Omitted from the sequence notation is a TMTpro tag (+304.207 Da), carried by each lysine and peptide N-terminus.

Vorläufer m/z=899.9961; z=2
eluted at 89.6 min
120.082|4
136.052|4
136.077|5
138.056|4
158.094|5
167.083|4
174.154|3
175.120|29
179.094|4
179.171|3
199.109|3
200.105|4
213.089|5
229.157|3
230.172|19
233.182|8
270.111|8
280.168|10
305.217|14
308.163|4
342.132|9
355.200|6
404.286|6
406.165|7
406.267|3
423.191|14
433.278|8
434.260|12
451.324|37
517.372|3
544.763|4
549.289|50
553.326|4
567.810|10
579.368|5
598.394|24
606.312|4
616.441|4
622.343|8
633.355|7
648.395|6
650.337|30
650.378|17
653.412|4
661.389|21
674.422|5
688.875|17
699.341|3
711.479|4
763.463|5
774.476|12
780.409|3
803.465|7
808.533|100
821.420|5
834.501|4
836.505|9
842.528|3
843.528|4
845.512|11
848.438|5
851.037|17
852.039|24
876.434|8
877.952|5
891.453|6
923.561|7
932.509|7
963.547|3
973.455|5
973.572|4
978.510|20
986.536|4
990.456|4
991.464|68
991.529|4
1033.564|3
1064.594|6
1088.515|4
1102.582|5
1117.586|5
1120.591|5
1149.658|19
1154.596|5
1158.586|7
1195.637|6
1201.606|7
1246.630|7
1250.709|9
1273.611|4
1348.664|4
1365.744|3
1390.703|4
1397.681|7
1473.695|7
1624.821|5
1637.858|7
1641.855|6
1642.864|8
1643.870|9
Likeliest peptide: EDTPEDPLFK
Reliability: near certain, 99%
Other possibilities: none in contention
Modified residues: only the fixed ones; Chemical formula: C69[13C]14H129N13[15N]4O26; Precursor mass error: +7.3 ppm; Backbone bonds with an ion: 8 of 9; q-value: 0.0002; Protein: Dehydrogenase/reductase SDR family member 1 (Dhrs1, Q99L04); Precursor neutral mass: 1797.978 Da; Stretches of unproven order: P4-E5
What each peak is: {"120.082": "immonium F", "199.109": "internal TP", "213.089": "internal DP", "305.217": "whole tag", "342.132": "internal PED", "406.267": "a1", "434.260": "b1", "451.324": "y1", "549.289": "b2", "598.394": "y2", "622.343": "a3", "650.337": "b3", "699.341": "internal PEDPLF", "711.479": "y3", "808.533": "y4", "848.438": "a5", "876.434": "b5", "923.561": "y5", "973.455": "b6-18", "991.464": "b6", "1088.515": "b7", "1149.658": "y7", "1201.606": "b8", "1250.709": "y8", "1348.664": "b9", "1365.744": "y9"}

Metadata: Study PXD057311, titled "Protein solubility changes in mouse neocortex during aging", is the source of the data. The origin of the sample is Mus musculus. Conditions of this sample: run type: fraction series; material: neocortex; fraction: basic pH fraction 42. Protein digestion was performed with trypsin. Note that the data were acquired on Orbitrap Exploris 480 with HCD fragmentation.